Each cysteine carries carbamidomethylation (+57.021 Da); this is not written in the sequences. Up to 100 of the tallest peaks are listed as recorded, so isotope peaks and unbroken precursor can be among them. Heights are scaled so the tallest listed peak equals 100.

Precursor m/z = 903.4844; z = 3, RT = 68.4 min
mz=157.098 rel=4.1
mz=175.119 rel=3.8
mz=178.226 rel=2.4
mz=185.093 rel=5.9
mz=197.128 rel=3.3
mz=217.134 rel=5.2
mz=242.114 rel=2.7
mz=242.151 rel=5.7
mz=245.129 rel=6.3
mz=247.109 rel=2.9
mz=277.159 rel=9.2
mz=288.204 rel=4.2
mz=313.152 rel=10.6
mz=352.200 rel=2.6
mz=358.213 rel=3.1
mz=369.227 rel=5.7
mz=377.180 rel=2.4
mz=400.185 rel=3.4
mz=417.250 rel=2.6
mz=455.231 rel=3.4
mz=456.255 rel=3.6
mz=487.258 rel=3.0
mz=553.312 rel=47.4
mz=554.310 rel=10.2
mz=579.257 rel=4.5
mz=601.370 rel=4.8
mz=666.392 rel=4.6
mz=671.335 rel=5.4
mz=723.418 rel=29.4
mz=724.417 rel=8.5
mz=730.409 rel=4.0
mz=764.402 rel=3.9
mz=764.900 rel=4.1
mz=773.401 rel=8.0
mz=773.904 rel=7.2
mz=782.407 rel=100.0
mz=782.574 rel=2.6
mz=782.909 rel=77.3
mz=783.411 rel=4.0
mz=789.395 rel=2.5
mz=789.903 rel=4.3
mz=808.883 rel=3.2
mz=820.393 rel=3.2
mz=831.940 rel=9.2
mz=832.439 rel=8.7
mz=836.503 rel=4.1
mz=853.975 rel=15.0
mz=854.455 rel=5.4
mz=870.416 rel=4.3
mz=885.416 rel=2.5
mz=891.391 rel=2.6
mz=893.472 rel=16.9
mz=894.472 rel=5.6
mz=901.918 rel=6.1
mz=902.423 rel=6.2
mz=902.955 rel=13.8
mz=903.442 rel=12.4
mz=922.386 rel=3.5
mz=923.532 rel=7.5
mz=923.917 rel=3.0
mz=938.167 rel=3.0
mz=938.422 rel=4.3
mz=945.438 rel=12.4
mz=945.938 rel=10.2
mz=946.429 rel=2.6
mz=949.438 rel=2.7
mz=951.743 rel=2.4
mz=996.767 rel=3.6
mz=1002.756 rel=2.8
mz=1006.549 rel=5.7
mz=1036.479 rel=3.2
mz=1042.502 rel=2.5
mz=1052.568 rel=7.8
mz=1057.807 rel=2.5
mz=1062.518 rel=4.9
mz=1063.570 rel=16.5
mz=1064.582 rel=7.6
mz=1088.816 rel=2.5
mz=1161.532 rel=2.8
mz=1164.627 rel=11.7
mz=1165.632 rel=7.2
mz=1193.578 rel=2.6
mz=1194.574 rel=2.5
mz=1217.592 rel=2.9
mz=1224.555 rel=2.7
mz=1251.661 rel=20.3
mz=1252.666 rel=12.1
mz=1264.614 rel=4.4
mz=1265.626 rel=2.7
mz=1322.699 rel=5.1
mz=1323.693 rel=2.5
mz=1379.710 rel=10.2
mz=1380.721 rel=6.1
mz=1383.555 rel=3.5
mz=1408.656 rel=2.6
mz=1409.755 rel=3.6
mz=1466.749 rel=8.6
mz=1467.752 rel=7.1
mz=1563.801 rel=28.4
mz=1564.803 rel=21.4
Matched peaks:
y1 175.119
y3 369.227
y4 456.255
y5 553.312
y5^2 277.159
y6 666.392
y7 723.418
y8 836.503
y9 923.532
y10 1052.568
y13 1409.755
y3-NH3 352.200
b15-NH3^2 820.393
internal IPF 358.213
internal PFLE 487.258
y5 13C 554.310
y7 13C 724.417
Proposed sequence: HSSNATHHADKIPFLESLGLPSPPR
How sure: very likely, 90%
PTMs: none | Elemental formula: C120H186N36O36 | Precursor error: +17.8 ppm | Share of listed intensity explained: 19% | Backbone bonds with an ion: 10 of 24 | Organism: Mus musculus | Neutral mass: 2707.431 Da | Cleavage: one end was not made by the enzyme

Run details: Sample source (organism): Mus musculus. The sample: strain: C57; material: sensorimotor cortex homogenate; treatment: alpha-synuclein preformed fibrils; time: 3 months post-injection; extract: phosphopeptide enrichment (PolyMAC). Enzyme: trypsin. The spectra come from Orbitrap Fusion Lumos, and fragmentation was by HCD.